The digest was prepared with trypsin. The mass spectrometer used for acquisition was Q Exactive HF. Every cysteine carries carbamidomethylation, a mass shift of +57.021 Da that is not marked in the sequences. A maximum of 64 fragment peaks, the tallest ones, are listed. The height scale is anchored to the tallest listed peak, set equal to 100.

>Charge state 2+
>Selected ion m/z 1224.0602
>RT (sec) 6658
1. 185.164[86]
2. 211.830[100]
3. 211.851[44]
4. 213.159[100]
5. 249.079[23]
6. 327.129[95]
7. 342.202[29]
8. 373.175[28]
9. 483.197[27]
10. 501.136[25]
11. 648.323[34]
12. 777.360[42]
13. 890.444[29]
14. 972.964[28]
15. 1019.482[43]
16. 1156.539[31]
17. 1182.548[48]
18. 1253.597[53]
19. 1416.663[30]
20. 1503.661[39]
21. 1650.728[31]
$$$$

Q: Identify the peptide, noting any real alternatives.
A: LVEEPNDFSYAYELEGSIEDK
ID confidence: 0.99

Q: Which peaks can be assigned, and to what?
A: 185.164 a2, 213.159 b2, 327.129 internal PND, 342.202 b3, 373.175 y3-18, 648.323 y6, 777.360 y7, 890.444 y8, 1019.482 y9, 1182.548 y10, 1253.597 y11, 1416.663 y12, 1503.661 y13, 1650.728 y14

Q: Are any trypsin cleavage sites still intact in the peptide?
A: Zero.

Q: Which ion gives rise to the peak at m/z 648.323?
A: For m/z 648.323, the assignment is y6: the last 6 residues (GSIEDK), charge 1+.

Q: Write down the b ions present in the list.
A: b2 and b3.

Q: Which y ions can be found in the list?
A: y6, y7, y8, y9, y10, y11, y12, y13 and y14.